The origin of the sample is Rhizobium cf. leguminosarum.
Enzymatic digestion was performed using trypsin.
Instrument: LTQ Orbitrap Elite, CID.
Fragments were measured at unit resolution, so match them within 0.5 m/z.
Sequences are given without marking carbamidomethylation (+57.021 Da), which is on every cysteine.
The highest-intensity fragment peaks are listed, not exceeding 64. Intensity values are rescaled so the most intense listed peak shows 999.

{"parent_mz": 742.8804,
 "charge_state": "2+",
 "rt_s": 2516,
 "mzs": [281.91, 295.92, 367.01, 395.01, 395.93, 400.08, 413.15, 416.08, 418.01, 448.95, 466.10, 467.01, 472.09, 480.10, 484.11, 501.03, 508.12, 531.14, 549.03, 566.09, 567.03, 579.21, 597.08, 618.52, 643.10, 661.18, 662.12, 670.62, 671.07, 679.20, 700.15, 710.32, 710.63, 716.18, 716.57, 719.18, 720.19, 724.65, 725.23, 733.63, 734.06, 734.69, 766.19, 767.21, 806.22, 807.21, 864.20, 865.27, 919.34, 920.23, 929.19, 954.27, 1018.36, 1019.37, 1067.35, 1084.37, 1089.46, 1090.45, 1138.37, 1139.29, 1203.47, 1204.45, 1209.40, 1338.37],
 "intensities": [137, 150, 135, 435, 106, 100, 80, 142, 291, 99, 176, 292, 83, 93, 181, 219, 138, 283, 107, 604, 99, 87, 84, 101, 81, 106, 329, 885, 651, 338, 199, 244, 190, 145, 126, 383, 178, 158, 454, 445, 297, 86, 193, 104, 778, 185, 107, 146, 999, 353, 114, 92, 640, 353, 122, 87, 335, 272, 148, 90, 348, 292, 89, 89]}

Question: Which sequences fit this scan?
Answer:
#1 GSHNAVLSGMLAAEK (0.99)

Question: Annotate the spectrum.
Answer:
281.91  b3
400.08  y4-H2O
418.01  y4
448.95  b5-H2O
467.01  b5
531.14  y5
549.03  b6-NH3
566.09  b6
567.03  b6 isotope
661.18  b7-H2O
662.12  y6
670.62  y13²⁺
679.20  b7
719.18  y7
720.19  y7 isotope
733.63  precursor-H2O²⁺
766.19  b8
767.21  b8 isotope
806.22  y8
807.21  y8 isotope
919.34  y9
920.23  y9 isotope
954.27  b10
1018.36  y10
1019.37  y10 isotope
1067.35  b11
1089.46  y11
1090.45  y11 isotope
1138.37  b12
1139.29  b12 isotope
1203.47  y12
1204.45  y12 isotope
1209.40  b13
1338.37  b14

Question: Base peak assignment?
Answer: m/z 919.34 is labelled y9, which refers to the last 9 residues (LSGMLAAEK), charge 1+.

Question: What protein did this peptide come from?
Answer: Electron transfer flavoprotein-ubiquinone oxidoreductase (A4A59_29405, A0A154IBP8, Rhizobium leguminosarum), residues 341 to 355 (not unique: other genes encoding it, 25).